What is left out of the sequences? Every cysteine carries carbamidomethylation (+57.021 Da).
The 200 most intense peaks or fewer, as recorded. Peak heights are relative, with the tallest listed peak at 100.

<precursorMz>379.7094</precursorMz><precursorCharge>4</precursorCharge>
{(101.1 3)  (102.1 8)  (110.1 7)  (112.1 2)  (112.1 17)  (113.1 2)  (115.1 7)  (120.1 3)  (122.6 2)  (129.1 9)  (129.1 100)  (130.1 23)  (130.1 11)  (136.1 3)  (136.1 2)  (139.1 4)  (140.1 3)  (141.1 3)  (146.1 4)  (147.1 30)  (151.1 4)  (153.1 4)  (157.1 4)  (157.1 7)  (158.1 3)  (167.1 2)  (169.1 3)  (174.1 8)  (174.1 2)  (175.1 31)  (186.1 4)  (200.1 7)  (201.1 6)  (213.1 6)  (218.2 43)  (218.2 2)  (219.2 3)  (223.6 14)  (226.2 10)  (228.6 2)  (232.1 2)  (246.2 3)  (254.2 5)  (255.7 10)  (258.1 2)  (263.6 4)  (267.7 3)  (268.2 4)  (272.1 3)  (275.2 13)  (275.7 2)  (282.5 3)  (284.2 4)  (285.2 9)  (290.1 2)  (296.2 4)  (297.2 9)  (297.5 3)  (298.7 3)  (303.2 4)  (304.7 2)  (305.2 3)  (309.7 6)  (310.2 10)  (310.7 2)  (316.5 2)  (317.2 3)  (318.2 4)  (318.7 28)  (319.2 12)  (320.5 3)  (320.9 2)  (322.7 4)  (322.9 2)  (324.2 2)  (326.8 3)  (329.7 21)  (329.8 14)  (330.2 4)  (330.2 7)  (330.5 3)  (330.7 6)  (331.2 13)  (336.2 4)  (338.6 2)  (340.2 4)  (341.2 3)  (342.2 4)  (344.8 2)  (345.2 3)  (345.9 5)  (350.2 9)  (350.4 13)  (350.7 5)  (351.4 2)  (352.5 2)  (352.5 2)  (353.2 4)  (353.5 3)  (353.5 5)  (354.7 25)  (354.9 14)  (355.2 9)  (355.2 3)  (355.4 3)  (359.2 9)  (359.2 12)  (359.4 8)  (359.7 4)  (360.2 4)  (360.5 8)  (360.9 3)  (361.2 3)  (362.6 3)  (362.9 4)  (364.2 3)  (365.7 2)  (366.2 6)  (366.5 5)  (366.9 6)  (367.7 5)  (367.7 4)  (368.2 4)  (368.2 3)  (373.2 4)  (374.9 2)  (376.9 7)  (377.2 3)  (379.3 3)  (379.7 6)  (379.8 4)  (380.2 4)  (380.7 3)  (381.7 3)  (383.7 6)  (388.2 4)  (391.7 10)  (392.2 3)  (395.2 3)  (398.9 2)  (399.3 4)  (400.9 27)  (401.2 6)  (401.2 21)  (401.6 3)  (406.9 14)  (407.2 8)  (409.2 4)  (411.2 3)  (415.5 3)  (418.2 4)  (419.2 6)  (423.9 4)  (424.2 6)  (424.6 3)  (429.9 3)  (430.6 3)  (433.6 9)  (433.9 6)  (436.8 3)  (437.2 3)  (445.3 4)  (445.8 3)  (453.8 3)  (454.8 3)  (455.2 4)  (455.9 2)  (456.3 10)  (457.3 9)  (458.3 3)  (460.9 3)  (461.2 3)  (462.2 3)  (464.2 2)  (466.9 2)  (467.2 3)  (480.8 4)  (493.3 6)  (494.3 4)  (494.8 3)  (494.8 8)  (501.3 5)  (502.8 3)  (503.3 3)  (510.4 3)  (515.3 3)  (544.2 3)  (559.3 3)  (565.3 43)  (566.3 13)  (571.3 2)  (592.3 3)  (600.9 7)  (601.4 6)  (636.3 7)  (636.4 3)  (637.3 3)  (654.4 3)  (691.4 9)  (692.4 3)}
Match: RYCISVTVHGPVK [0.45]; or something else [0.55]
Measured neutral mass: 1514.808 Da
Assignments: 129.1 a1 or y1-H2O; 147.1 y1; 297.2 b4++; 318.7 y6++; 565.3 a4

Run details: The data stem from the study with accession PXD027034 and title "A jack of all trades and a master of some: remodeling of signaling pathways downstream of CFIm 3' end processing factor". In terms of species, the sample is from Homo sapiens. Sample conditions: material: cultured cells (cell line). Data acquired on Q Exactive HF. Expect fragment mass errors of up to 0.5 m/z.